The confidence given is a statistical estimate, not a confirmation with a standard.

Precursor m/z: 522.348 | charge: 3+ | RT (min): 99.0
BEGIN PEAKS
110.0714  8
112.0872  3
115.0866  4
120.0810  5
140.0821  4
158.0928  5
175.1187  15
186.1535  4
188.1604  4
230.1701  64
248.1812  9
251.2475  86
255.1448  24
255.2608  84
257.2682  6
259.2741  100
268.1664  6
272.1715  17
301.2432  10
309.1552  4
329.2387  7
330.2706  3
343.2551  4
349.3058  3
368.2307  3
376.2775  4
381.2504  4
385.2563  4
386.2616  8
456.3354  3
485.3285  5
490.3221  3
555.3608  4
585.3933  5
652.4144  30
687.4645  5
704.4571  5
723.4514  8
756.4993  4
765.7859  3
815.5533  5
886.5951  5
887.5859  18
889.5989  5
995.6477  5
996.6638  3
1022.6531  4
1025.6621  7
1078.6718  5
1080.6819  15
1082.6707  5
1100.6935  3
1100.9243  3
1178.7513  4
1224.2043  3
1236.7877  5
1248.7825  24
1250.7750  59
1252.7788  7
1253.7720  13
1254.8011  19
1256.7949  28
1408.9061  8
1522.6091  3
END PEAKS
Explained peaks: R-NH3 immonium at 112.0872, y1-NH3 at 158.0928, y1 at 175.1187, intact tag at 230.1701, y2-NH3 at 255.1448, y2 at 272.1715, a1 at 301.2432, b1 at 329.2387, y3-NH3 at 368.2307, y3 at 385.2563, b2 at 386.2616, b3 at 485.3285, y5 at 555.3608, y6 at 652.4144, y7 at 723.4514
Peptide candidates:
  (tmt)-VGVK(tmt)APGIIPR 0.99
Modifications: a TMT 6/10/11-plex tag on the N-terminus and a TMT 6/10/11-plex tag on K4
Elemental formula: C67[13C]8H131N17[15N]2O16
Protein: ATP synthase subunit alpha (MGAL_10B056553, A0A8B6CRC1)
Residues: 170-180
Protein's organism: Mytilus galloprovincialis
Neutral mass: 1564.022 Da

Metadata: Species: Mytilus galloprovincialis. The digestion used trypsin. Measurements were performed with LTQ Orbitrap Elite as the instrument.